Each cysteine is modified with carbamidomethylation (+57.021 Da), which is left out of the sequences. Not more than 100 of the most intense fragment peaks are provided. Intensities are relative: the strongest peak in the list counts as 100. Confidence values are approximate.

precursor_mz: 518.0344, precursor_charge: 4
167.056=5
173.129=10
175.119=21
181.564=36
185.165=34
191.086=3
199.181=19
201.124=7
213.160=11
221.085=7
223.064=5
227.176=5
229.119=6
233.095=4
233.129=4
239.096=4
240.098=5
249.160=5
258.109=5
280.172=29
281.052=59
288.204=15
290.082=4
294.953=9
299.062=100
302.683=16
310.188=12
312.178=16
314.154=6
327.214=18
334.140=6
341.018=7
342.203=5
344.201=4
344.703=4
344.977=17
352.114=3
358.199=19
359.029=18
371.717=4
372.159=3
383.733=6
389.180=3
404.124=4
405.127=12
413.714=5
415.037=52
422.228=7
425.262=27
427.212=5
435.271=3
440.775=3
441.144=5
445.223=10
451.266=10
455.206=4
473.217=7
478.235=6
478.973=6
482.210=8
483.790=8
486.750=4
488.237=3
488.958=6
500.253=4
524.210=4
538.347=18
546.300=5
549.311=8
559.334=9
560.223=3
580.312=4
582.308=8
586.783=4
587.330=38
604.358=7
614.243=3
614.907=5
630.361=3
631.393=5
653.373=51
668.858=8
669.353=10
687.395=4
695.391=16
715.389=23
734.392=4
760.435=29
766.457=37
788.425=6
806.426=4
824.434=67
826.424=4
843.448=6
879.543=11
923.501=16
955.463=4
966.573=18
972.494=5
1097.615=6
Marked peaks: 653.37 = y5+, 587.33 = b4+, 766.46 = y6+, 425.26 = y3+, 715.39 = b5+, 175.12 = y1+, 358.20 = b5++, 538.35 = y4+, 327.21 = b2+, 966.57 = y8+, 312.18 = y2+, 310.19 = b2-NH3+, 879.54 = y7+, 669.35 = y11-NH3++, 559.33 = a4+, 549.31 = y9++, 483.79 = y8++, 668.86 = y11-H2O++, 422.23 = b6++, 1097.62 = y9+, 478.24 = b7-NH3++, 843.45 = b6+, 383.73 = y6++, 413.71 = b6-NH3++, 342.20 = internal LLD, 972.49 = b7+, 955.46 = b7-NH3+, 586.78 = b9-H2O++, 826.42 = b6-NH3+, 486.75 = b7++, 687.40 = a5+, 389.18 = internal PYQ
Plausible peptides:
- K[+42.0106]RPYQQEMSLLDILHR	probable
Molecular formula: C91H149N27O26S
Calculated mass: 2068.0888 Da
Explained intensity: 34%
Bond coverage: 13 of 15
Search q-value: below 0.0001
Protein match: Transcriptional regulatory protein SIN3 (SIN3, P22579)
Position in protein: 1056-1071
Organism: Saccharomyces cerevisiae
Measured neutral mass: 2068.108 Da

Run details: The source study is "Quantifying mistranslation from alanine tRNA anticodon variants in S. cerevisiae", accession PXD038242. Sample organism: Saccharomyces cerevisiae. The study measures how much alanine is wrongly incorporated into yeast proteins when cells express one of 57 alanine tRNAs with altered anticodons. Each strain carries a single-copy plasmid with one tRNA variant under doxycycline induction, and the proteome is analysed by LC-MS/MS to detect substitutions of the codon-specified amino acid by alanine. Conditions of this sample: material: cells; medium: medium lacking leucine and uracil. Peptides were produced with trypsin as the protease. MS2 spectra: HCD, acquired on Orbitrap Eclipse.